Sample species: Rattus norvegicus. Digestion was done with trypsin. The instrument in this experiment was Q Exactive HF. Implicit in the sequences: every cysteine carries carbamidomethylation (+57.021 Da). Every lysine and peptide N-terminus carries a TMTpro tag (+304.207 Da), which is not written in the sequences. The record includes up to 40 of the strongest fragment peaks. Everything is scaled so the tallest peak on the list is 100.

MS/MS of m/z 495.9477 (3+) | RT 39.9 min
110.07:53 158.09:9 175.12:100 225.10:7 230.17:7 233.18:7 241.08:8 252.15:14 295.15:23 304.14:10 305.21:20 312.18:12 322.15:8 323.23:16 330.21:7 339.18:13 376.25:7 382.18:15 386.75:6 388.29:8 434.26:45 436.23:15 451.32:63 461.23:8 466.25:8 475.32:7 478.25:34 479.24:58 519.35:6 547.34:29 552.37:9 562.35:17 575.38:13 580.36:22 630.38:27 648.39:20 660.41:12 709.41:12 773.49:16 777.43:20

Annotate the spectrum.
305.21 [cleaved tag], 434.26 [b1], 451.32 [y1], 519.35 [a2], 547.34 [b2], 562.35 [y2-H2O], 580.36 [y2], 630.38 [b3-H2O], 648.39 [b3], 709.41 [y3], 777.43 [b4]

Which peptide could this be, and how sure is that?
ELTEEEK, probability 99%

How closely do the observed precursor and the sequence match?
With a calculated m/z of 495.9479, the error comes to -0.4 ppm.

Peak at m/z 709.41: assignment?
It is y3 at m/z 709.41: the last 3 residues (EEK), charge 1+.